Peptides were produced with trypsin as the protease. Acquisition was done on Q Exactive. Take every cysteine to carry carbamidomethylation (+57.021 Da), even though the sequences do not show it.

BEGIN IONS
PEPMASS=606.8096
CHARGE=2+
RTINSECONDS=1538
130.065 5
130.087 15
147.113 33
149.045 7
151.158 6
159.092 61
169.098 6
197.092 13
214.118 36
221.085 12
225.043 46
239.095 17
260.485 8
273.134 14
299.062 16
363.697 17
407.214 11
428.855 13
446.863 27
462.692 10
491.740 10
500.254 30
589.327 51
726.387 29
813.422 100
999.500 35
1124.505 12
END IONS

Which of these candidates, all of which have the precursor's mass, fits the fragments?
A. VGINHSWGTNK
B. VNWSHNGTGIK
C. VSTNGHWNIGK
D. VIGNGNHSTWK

It is B, VNWSHNGTGIK.

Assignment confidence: 99%
Marked peaks:
  130.087 y(1)-NH3
  147.113 y(1)
  159.092 imm. W
  197.092 b(2)-NH3
  214.118 b(2)
  363.697 y(7)++
  407.214 y(8)++
  491.740 y(9)-NH3++
  500.254 y(9)++
  589.327 y(6)
  726.387 y(7)
  813.422 y(8)
  999.500 y(9)